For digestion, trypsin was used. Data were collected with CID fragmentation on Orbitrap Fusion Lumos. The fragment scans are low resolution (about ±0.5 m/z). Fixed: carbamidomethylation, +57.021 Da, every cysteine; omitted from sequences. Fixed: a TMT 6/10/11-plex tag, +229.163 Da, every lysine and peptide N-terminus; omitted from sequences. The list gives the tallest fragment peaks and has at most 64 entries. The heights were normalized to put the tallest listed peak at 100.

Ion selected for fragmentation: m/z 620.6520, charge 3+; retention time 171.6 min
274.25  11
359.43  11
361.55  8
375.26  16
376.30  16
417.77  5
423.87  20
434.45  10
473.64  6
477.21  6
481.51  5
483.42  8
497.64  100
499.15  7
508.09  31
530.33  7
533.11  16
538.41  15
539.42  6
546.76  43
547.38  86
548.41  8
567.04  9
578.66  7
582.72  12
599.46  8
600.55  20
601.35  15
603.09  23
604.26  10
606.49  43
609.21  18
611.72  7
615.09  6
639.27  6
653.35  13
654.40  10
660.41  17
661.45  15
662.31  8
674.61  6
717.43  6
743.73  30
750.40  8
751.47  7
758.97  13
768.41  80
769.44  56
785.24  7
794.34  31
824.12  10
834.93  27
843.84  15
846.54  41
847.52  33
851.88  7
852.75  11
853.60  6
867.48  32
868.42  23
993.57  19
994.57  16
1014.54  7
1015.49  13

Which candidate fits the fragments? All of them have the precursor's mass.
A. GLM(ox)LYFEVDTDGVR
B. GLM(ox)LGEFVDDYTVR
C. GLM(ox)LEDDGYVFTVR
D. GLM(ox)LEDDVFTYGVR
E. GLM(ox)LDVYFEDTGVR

B, namely GLM(ox)LGEFVDDYTVR.

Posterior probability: 0.99
Matched peaks: 497.64 [b7^2]; 547.38 [b3]; 768.41 [y6]; 546.76 [b8^2]; 846.54 [b6]; 867.48 [y7]; 508.09 [y8^2]; 794.34 [b12^2]; 743.73 [b11^2]; 993.57 [b7]; 660.41 [b4]; 375.26 [y3]; 538.41 [y4]; 653.35 [y5]; 274.25 [y2]; 434.45 [y7^2]; 548.41 [b3 isotope]; 750.40 [y6-H2O]; 1014.54 [y8]; 539.42 [y4 isotope]; 717.43 [b5]